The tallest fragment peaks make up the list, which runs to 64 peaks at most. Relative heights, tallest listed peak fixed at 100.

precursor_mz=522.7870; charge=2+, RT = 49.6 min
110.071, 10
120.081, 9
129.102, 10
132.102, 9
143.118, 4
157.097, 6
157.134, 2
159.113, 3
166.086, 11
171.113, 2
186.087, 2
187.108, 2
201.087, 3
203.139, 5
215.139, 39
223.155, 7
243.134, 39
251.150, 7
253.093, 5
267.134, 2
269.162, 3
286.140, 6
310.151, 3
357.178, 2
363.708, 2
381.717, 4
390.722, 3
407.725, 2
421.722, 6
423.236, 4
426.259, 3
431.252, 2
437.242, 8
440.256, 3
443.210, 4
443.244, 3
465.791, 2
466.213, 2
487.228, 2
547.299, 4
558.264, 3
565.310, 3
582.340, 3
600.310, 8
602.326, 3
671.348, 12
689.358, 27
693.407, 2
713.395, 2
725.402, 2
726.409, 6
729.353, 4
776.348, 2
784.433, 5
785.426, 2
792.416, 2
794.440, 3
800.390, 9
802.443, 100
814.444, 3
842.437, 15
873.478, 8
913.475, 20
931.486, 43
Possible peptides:
- IELSRNEAL 0.65
- IEISRNEAL 0.35
Neutral mass: 1043.559 Da
Annotation for the leading candidate:
y1	132.102
y2	203.139
y5	602.326
y6	689.358
y7	802.443
y8	931.486
b2	243.134
b6	713.395
b7	842.437
b7++	421.722
b8	913.475
y6-H2O	671.348
y7-H2O	784.433
a2	215.139
a7	814.444
internal-EA	201.087
internal-SRNE	487.228

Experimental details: Organism of origin: Homo sapiens. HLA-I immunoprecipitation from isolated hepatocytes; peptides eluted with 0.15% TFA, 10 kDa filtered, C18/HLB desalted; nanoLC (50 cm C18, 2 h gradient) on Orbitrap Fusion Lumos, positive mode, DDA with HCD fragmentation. Sample conditions: extract: HLA-I bound peptides (immunoprecipitation). A protease was not used on the sample before the peptides were measured. For these measurements the instrument was Orbitrap Fusion Lumos and fragmentation was done by HCD.